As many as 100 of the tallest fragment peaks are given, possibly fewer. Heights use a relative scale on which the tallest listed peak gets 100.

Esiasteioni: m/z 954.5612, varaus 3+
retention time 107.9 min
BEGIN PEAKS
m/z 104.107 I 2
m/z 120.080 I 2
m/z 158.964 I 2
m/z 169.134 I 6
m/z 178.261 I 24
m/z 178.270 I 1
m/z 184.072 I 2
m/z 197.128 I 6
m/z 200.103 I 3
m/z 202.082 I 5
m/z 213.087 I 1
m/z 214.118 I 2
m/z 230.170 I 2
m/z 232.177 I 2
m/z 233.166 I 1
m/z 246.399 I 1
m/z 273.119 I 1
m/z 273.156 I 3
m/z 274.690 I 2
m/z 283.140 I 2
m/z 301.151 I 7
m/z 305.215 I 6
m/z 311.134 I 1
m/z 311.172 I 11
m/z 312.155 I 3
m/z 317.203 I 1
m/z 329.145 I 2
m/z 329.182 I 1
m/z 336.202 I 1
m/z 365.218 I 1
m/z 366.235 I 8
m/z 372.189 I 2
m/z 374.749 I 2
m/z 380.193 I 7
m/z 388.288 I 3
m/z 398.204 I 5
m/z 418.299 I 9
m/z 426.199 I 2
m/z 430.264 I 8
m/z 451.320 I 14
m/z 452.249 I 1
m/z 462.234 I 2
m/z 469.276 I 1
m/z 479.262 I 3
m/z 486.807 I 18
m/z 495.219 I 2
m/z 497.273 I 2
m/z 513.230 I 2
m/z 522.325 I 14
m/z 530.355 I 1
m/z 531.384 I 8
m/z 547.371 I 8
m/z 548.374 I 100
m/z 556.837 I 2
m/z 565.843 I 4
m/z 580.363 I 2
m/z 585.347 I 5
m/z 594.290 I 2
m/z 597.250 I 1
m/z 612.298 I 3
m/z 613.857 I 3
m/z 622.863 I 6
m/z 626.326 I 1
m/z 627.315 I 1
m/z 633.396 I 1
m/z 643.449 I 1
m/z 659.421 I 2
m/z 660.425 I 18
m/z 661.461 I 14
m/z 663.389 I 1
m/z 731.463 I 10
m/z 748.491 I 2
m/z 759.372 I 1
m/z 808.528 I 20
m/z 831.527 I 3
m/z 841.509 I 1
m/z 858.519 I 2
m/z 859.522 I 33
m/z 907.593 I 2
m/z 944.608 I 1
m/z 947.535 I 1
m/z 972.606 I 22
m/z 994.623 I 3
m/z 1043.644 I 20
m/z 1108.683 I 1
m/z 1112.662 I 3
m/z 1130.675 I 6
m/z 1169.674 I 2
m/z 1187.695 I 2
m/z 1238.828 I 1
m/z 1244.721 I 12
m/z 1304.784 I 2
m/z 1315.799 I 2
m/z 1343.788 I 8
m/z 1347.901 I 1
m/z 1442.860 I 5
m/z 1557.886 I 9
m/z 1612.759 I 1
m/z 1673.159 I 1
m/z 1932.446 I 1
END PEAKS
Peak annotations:
ion	m/z
y1	451.320
y2	548.374
y2^2	274.690
y3	661.461
y4	808.528
y5	907.593
y6	994.623
y9	1304.784
b1	418.299
b2	531.384
b3	660.425
b4	731.463
b5	859.522
b6	972.606
b7	1043.644
b8	1130.675
b9	1187.695
b10	1244.721
b11	1343.788
b12	1442.860
b13	1557.886
y3-18	643.449
b5-18	841.509
b8-18	1112.662
a5	831.527
a6	944.608
a11	1315.799
internal PV-28	169.134
internal NS-18	184.072
internal PV	197.128
internal AQ	200.103
internal NS	202.082
internal DP	213.087
internal VN	214.118
internal ASGG	273.119
internal VNS-18	283.140
internal VNS	301.151
internal EAQ-18	311.134
internal PVN	311.172
internal VDP	312.155
internal EAQ	329.145
internal LASG	329.182
internal PVNS	398.204
internal DPVN	426.199
internal PVNSV	497.273
immonium F	120.080
intact tag	305.215
Hits:
1. [+304.2071]-LLEAQLASGGVVDPVNSVFLPK[+304.2071] 0.99
Modifications: a TMTpro tag on the N-terminus and a TMTpro tag on K22
Molecular formula: C119[13C]14H219N27[15N]4O37
Error: +2.0 ppm
Explained intensity: 70%
From protein: Desmoplakin (Dsp, E9Q557)

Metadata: This one is from Mus musculus. Experimental condition: material: heart. Peptides were generated by digestion with trypsin. Spectra from Orbitrap Fusion Lumos, fragmentation method HCD.